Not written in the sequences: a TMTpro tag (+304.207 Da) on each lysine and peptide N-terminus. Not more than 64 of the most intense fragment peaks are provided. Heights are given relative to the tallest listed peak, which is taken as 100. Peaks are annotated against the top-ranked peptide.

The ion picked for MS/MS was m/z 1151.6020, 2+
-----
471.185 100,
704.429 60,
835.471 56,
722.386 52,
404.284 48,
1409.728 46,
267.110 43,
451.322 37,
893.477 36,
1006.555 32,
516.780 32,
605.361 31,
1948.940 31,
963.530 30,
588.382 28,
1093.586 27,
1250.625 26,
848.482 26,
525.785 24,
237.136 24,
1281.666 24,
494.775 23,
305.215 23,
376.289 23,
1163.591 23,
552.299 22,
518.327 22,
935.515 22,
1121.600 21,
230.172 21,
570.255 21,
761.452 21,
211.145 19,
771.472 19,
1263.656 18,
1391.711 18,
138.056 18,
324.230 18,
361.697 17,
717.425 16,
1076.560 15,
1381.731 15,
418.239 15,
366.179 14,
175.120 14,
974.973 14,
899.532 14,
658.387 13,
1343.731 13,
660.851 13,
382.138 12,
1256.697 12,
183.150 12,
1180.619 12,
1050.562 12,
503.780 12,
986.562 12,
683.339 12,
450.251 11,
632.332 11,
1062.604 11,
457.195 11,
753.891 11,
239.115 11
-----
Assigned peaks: 471.185 is y4+, 570.255 is y5+ +V, 683.339 is y6+ +L, 893.477 is y8+ +PL, 404.284 is b1+ +V, 518.327 is b2+ +N, 605.361 is b3+ +S, 704.429 is b4+ +V, 761.452 is b5+ +G, 848.482 is b6+ +S, 935.515 is b7+ +S, 1006.555 is b8+ +A, 1093.586 is b9+ +S, 1180.619 is b10+ +S, 1281.666 is b11+ +T, 1409.728 is b12+ +Q, 1076.560 is b9-NH3+, 1163.591 is b10-NH3+, 1263.656 is b11-H2O+, 1391.711 is b12-H2O+, 376.289 is a1+, 1381.731 is a12+, 183.150 is int PL-CO, 211.145 is int PL, 237.136 is int VH, 239.115 is int HE-CO, 267.110 is int HE, 324.230 is int PLL, 366.179 is int VHE, 382.138 is int HED, 305.215 is whole tag
Suggested sequence: VNSVGSSASSTQPLLVHEDA
ID confidence: 99%
PTMs: only the fixed ones
Chemical formula: C91[13C]7H161N25[15N]2O36
Mass error: +5.3 ppm
Explained intensity: 55%
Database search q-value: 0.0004
Organism: Mus musculus
Precursor neutral mass: 2301.189 Da
Order not shown by the fragments: P13-L14, H17-A20

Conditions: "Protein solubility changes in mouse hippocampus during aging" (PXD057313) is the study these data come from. In terms of species, the sample is from Mus musculus. Digest: trypsin. Peptides were fragmented with HCD and the spectra were recorded on Orbitrap Exploris 480.